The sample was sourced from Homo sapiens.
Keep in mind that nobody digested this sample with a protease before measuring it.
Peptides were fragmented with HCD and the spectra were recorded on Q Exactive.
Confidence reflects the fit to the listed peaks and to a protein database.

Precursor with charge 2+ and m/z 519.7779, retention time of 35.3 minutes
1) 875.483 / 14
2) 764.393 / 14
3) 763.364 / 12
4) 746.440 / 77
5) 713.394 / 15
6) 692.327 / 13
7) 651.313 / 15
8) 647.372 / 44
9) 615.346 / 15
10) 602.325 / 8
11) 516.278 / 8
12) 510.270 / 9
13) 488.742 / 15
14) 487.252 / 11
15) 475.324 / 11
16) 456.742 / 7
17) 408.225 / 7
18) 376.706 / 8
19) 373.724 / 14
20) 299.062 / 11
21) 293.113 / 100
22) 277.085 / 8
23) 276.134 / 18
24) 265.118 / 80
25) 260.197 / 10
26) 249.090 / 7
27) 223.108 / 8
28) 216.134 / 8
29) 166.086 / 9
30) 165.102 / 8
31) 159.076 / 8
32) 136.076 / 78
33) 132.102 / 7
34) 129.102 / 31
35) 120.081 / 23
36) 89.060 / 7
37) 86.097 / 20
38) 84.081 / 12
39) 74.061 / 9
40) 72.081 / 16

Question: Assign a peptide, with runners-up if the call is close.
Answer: YEVGDSKKL
Probability: 0.99

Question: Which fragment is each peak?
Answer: b2 (293.113), a2 (265.118), Y immonium (136.076), y7 (746.440), y6 (647.372), L/I immonium (86.097), V immonium (72.081), y8 (875.483), y7++ (373.724), K-NH3 immonium (84.081), y4 (475.324), y2 (260.197), internal SK (216.134), y1 (132.102)